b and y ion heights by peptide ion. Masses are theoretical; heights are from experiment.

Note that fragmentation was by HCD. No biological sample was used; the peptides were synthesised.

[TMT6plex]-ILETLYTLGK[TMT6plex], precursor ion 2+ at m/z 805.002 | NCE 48
343.254	100	b1
376.276	19	y1
433.297	37	y2
456.338	44	b2
546.381	16	y3
585.381	54	b3
647.429	13	y4
686.429	35	b4
799.513	15	b5
810.492	8	y5
923.576	3	y6
962.576	6	b6
1024.624	2	y7
1063.624	1	b7

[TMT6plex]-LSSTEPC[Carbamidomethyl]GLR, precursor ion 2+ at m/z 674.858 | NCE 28
175.119	26	y1
343.254	36	b1
430.286	10	b2
517.318	7	b3
602.308	74	y5
618.366	9	b4
747.409	100	b5
919.430	10	y8
1006.462	40	y9
1061.513	7	b8
1174.598	11	b9

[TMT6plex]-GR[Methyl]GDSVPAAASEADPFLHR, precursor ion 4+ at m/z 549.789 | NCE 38
175.119	16	y1
286.669	1	y4 2+
312.178	12	y2
315.182	13	b4 2+
335.195	32	y5 2+
358.698	5	b5 2+
392.709	3	y6 2+
408.232	29	b6 2+
425.262	18	y3
456.759	13	b7 2+
492.277	88	b8 2+
527.796	100	b9 2+
536.265	2	y9 2+
563.314	49	b10 2+
572.330	18	y4
606.830	18	b11 2+
629.357	2	b4
669.383	68	y5
671.352	11	b12 2+
706.870	1	b13 2+
716.389	1	b5
764.384	7	b14 2+
784.410	8	y6
815.457	7	b6
855.447	6	y7
983.547	2	b8
984.490	3	y8
1054.584	2	b9
1071.522	3	y9

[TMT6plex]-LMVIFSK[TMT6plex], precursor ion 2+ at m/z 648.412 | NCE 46
343.254	87	b1
376.276	21	y1
463.308	27	y2
474.295	100	b2
573.363	53	b3
610.376	28	y3
686.447	17	b4
723.460	13	y4
822.529	5	y5
833.516	3	b5
953.569	4	y6

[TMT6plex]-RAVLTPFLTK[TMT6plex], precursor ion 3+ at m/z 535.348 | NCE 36
193.639	3	b1 2+
229.158	5	b2 2+
239.165	1	y2 2+
278.692	5	b3 2+
295.707	1	y3 2+
335.234	11	b4 2+
369.242	2	y4 2+
376.276	32	y1
385.758	31	b5 2+
417.768	14	y5 2+
434.284	22	b6 2+
457.308	1	b2
468.292	1	y6 2+
477.323	100	y2
507.819	44	b7 2+
556.377	5	b3
564.361	16	b8 2+
590.407	71	y3
614.884	3	b9 2+
669.461	11	b4
737.476	38	y4
770.509	20	b5
834.529	35	y5
935.576	3	y6
1014.630	16	b7
1127.714	2	b8

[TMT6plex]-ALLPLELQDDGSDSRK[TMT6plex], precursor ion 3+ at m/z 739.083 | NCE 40
266.692	2	y2 2+
301.207	61	b1
310.208	54	y3 2+
367.722	2	y4 2+
376.276	34	y1
411.238	1	y5 2+
414.291	99	b2
439.748	49	y6 2+
497.262	21	y7 2+
527.375	100	b3
532.377	1	y2
554.775	3	y8 2+
618.805	3	y9 2+
619.409	26	y3
624.428	5	b4
675.347	7	y10 2+
734.436	1	y4
737.512	14	b5
739.868	3	y11 2+
796.410	3	y12 2+
821.468	1	y5
844.936	18	y13 2+
866.555	17	b6
878.489	17	y6
901.478	3	y14 2+
979.639	3	b7
993.516	8	y7
1108.543	6	y8
1236.602	6	y9
1337.751	1	b10
1349.686	4	y10
1478.728	2	y11
1591.812	1	y12
1688.865	5	y13

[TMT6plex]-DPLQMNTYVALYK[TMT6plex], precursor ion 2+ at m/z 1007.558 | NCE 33
345.197	100	b1
376.276	40	y1
442.250	7	b2
539.339	37	y2
555.334	20	b3
652.423	24	y3
683.393	32	b4
723.460	38	y4
814.433	13	b5
822.529	17	y5
835.463	6	y12 2+
928.476	11	b6
985.592	17	y6
1029.524	10	b7
1086.640	9	y7
1192.587	12	b8
1200.683	15	y8
1291.655	13	b9
1331.723	13	y9
1362.693	13	b10
1459.782	6	y10
1475.777	8	b11
1572.866	1	y11
1638.840	2	b12
1669.918	14	y12

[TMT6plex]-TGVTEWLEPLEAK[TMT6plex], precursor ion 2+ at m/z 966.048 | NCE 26
331.218	13	b1
376.276	23	y1
388.239	4	b2
447.313	37	y2
487.308	28	b3
576.355	12	y3
588.355	15	b4
717.398	44	b5
786.492	100	y5
903.477	29	b6
915.535	41	y6
1016.561	39	b7
1028.619	26	y7
1145.604	79	b8
1214.698	30	y8
1343.741	11	y9
1355.741	5	b10
1444.788	20	y10
1484.783	20	b11
1543.857	3	y11
1555.821	9	b12
1600.878	8	y12

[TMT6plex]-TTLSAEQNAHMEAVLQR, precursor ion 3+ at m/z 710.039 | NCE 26
175.119	28	y1
303.178	10	y2
331.218	5	b1
416.262	16	y3
432.266	4	b2
492.258	78	y8 2+
515.330	11	y4
527.777	14	y9 2+
545.350	11	b3
584.798	16	y10 2+
586.367	30	y5
632.382	17	b4
641.833	100	b10 2+
648.828	21	y11 2+
703.419	32	b5
707.353	34	b11 2+
713.349	6	y12 2+
715.410	68	y6
771.875	40	b12 2+
792.383	4	y14 2+
807.393	41	b13 2+
832.461	53	b6
846.450	100	y7
848.925	6	y15 2+
856.927	40	b14 2+
899.449	9	y16 2+
913.469	17	b15 2+
960.520	23	b7
977.499	19	b16 2+
983.509	69	y8
1054.546	20	y9
1074.563	20	b8
1145.600	48	b9
1168.589	15	y10

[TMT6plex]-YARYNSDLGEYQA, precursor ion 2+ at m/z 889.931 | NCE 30
218.114	17	y2
381.177	10	y3
393.234	7	b1
464.271	3	b2
492.759	3	b6 2+
550.272	90	b7 2+
567.241	1	y5
606.814	11	b8 2+
620.372	4	b3
635.325	13	b9 2+
680.325	3	y6
699.846	100	b10 2+
781.378	56	b11 2+
783.435	2	b4
845.407	82	b12 2+
897.478	3	b5
984.510	2	b6
1099.537	17	b7
1212.621	5	b8
1269.642	5	b9
1315.591	1	y11
1386.628	3	y12
1398.685	22	b10
1561.748	6	b11